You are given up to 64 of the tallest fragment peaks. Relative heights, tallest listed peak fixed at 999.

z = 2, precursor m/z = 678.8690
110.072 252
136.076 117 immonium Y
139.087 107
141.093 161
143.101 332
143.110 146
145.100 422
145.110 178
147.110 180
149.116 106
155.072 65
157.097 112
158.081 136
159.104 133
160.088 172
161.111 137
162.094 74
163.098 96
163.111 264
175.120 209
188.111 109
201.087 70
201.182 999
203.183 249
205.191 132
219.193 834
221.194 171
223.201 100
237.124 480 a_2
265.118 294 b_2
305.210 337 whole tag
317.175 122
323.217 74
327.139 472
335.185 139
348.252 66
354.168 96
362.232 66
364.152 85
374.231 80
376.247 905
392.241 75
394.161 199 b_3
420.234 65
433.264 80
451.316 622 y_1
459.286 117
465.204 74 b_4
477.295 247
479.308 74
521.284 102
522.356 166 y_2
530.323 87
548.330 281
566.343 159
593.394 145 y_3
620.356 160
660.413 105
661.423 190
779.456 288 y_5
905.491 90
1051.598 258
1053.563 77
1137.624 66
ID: TYEALGEAAK[iTRAQ8plex] - 0.99
Chemical formula: C53[13C]7H97N14[15N]O20; Calculated monoisotopic mass: 1355.7239 Da; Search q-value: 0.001; Taxon: Penaeus vannamei

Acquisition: The biological source of the sample is Penaeus vannamei. Recorded for this sample: material: hepatopancreas; treatment: white spot syndrome virus infection; time: 12 h post infection. The proteins underwent trypsin digestion. The mass spectrometer was Q Exactive HF.